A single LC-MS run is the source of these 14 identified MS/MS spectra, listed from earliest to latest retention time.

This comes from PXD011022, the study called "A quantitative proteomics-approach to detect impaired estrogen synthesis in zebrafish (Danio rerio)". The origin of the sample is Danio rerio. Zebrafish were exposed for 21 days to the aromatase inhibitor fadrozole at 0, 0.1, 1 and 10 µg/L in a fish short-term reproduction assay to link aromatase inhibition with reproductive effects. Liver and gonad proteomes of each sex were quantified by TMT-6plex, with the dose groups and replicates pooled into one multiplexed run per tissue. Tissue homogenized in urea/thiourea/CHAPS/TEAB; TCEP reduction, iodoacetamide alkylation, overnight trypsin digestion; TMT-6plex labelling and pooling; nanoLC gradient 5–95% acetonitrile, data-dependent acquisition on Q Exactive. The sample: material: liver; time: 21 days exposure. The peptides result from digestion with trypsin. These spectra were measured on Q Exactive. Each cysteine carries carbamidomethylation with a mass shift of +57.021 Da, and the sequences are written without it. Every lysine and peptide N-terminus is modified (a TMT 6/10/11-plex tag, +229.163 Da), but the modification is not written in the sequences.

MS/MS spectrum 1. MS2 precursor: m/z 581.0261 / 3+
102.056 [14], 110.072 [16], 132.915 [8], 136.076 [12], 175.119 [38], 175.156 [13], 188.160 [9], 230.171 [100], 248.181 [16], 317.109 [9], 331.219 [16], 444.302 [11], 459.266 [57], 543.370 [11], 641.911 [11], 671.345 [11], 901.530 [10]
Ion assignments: 175.119 y1, 459.266 y4, 671.345 y6, 331.219 b1, 444.302 b2, 543.370 b3, 641.911 b8²⁺, 230.171 intact tag
Proposed sequence: TLVAVKPDGVQR (very high, 99%)
Precursor mass error: -5.7 ppm
Order taken from the database: A4-K6, P7-D8, G9-Q11

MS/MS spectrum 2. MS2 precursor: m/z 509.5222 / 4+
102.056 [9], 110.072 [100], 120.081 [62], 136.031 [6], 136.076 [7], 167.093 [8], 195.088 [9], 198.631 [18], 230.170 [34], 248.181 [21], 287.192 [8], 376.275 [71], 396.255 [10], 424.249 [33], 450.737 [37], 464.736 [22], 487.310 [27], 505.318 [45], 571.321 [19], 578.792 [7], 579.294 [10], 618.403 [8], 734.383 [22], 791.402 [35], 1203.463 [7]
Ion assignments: 376.275 y1, 505.318 y2, 618.403 y3, 287.192 b1, 424.249 b2, 571.321 b3, 734.383 b4, 791.402 b5, 464.736 b6²⁺, 578.792 b8²⁺, 487.310 y2-H2O, 396.255 a2, 167.093 int. GH-CO, 195.088 int. GH, 102.056 Imm-E, 110.072 Imm-H, 120.081 Imm-F, 136.076 Imm-Y, 230.170 intact tag, 579.294 b8²⁺ M+1
Proposed sequence: GHFYGHLDFNLEK (very high, 99%)
Precursor mass error: -6.5 ppm
Order taken from the database: L7-D8, F9-N10

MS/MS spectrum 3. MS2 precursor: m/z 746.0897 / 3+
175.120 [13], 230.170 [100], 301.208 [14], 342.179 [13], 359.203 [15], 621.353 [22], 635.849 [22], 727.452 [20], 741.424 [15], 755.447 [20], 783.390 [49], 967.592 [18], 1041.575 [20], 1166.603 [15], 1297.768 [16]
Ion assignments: 175.120 y1, 359.203 y3, 755.447 y7, 967.592 y9, 727.452 y11²⁺, 301.208 b1, 783.390 b5, 741.424 b9²⁺, 342.179 y3-NH3, 230.170 intact tag
Proposed sequence: AGYFDKEIVPVTVPSR (high, 90%)
Precursor mass error: -8.8 ppm
Order taken from the database: G2-D5, K6-E7, I8-V9, P10-V13, P14-S15

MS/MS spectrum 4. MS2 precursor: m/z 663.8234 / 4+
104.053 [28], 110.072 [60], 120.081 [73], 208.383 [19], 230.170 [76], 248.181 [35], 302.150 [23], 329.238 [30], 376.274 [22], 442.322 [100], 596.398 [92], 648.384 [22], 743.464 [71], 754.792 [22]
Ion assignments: 376.274 y1, 648.384 y5, 329.238 b1, 442.322 b2, 596.398 b4, 743.464 b5, 302.150 int. PGF, 104.053 Imm-M, 110.072 Imm-H, 120.081 Imm-F, 230.170 intact tag
Proposed sequence: VIPGFMCQGGDFTNHNGTGGK (high, 90%)
Precursor mass error: -13.0 ppm
Order taken from the database: P3-G4, M6-N16, G17-G20

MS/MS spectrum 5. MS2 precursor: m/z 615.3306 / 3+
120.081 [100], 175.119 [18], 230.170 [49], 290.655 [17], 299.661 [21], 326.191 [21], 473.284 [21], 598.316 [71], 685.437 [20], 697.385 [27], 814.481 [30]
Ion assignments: 175.119 y1, 473.284 y4, 685.437 y6, 814.481 y7, 598.316 b4, 299.661 b4²⁺, 697.385 b5, 290.655 b4-H2O²⁺, 120.081 Imm-F, 230.170 intact tag
Proposed sequence: HSGSVAFDEIVNIAR (high, 90%)
Precursor mass error: -4.9 ppm
Order taken from the database: H1-S4, A6-D8, I10-V11, N12-A14

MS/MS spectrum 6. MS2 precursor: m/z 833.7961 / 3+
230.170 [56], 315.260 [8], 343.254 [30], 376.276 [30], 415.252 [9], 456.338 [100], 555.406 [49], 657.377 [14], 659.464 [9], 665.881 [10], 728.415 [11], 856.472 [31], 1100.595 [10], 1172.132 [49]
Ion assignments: 376.276 y1, 659.464 y4, 665.881 y10²⁺, 415.252 b2, 657.377 b4, 728.415 b5, 856.472 b6, 230.170 intact tag
Proposed sequence: ANLEAQIAEAEERGELAVK (high, 90%)
Precursor mass error: -3.3 ppm
Order taken from the database: A1-N2, L3-E4, I7-E9, A10-E15, L16-V18

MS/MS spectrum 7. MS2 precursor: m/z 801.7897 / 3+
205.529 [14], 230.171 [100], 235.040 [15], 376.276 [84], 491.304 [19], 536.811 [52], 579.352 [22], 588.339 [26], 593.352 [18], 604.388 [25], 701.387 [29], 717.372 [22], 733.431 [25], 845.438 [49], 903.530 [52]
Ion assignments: 376.276 y1, 491.304 y2, 604.388 y3, 733.431 y4, 903.530 y6, 536.811 b8²⁺, 593.352 b9²⁺, 701.387 b11²⁺, 230.171 intact tag
Proposed sequence: RPFTGNLGLESVGIELDK (high, 90%)
Precursor mass error: -4.3 ppm
Order taken from the database: R1-G8, E10-S11, G13-I14

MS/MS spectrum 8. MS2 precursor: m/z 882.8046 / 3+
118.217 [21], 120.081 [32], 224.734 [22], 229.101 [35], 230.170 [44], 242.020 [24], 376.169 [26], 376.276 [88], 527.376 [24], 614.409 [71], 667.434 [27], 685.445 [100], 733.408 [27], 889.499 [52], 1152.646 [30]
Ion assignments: 376.276 y1, 733.408 y4, 889.499 y6, 527.376 b3, 614.409 b4, 685.445 b5, 1152.646 b10, 667.434 b5-H2O, 229.101 int. PM, 376.169 int. PMF, 120.081 Imm-F, 230.170 intact tag
Proposed sequence: VVVSAPSPDAPMFVMGVNQDK (high, 90%)
Precursor mass error: -1.6 ppm
Order taken from the database: V1-V3, P6-A10, P11-M15, G16-V17, N18-D20

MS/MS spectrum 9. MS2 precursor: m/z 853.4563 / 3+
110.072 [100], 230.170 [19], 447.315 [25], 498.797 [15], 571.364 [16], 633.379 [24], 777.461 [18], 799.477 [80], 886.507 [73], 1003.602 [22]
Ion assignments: 447.315 y2, 633.379 y4, 1003.602 y8, 571.364 b3, 799.477 b5, 886.507 b6, 110.072 Imm-H, 230.170 intact tag
Proposed sequence: IVEIDSHIGCAMSGLIADAK (high, 90%)
Precursor mass error: -7.0 ppm
Order taken from the database: I1-E3, I4-D5, H7-M12, S13-I16, A17-D18, A19-K20

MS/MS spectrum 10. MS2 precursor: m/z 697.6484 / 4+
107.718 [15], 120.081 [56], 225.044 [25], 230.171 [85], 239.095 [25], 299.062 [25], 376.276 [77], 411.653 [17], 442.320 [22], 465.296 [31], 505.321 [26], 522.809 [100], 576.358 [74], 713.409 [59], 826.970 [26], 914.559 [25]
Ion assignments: 376.276 y1, 505.321 y2, 576.358 y3, 465.296 b4²⁺, 522.809 b5²⁺, 713.409 b9²⁺, 826.970 b11²⁺, 120.081 Imm-F, 230.171 intact tag
Proposed sequence: LNKDDPLGNLNLAFDIAEK (high, 90%)
Precursor mass error: -5.1 ppm
Order taken from the database: L1-D4, P6-N9, L10-N11, L12-I16

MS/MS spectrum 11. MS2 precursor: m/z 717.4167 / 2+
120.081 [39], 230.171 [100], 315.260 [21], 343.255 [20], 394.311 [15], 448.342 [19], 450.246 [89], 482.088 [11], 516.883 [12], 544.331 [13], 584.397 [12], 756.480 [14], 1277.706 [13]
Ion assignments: 450.246 y4, 343.255 b1, 584.397 b3, 756.480 b5, 315.260 a1, 120.081 Imm-F, 230.171 intact tag
Proposed sequence: LIQTALDAFGR (high, 90%)
Precursor mass error: -3.7 ppm
Order taken from the database: I2-Q3, T4-A5, L6-D7, A8-R11

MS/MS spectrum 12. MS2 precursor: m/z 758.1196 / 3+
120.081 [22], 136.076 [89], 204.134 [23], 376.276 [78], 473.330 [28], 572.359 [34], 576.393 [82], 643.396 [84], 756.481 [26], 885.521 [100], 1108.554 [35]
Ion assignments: 376.276 y1, 576.393 y3, 572.359 b3, 643.396 b4, 756.481 b5, 885.521 b6
Proposed sequence: TLQALEIELQSQLSLK (high, 90%)
Precursor mass error: -3.8 ppm
Order taken from the database: T1-Q3, I7-L13, S14-L15

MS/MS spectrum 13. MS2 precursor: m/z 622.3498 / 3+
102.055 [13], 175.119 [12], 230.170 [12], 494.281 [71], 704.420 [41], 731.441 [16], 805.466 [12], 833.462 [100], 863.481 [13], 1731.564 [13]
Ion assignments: 175.119 y1, 731.441 y7, 494.281 b2, 704.420 b4, 833.462 b5, 805.466 a5, 102.055 Imm-E, 230.170 intact tag
Proposed sequence: YTPLEVAMATVTALR (high, 90%)
Precursor mass error: -3.0 ppm
Order taken from the database: Y1-T2, P3-L4, V6-M8, A9-L14

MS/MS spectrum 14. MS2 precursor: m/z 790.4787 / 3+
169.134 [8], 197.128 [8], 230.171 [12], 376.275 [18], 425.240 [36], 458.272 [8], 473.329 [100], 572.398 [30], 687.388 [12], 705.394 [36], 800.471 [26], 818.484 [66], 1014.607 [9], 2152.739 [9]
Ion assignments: 376.275 y1, 473.329 y2, 572.398 y3, 705.394 b5, 818.484 b6, 1014.607 b8, 687.388 b5-H2O, 800.471 b6-H2O, 169.134 int. PV-CO, 197.128 int. PV, 425.240 int. PVID, 230.171 intact tag
Proposed sequence: SISTSLPVIDLIDTIVPK (high, 90%)
Precursor mass error: -3.9 ppm
Order taken from the database: S1-S5, P7-V8, I9-I15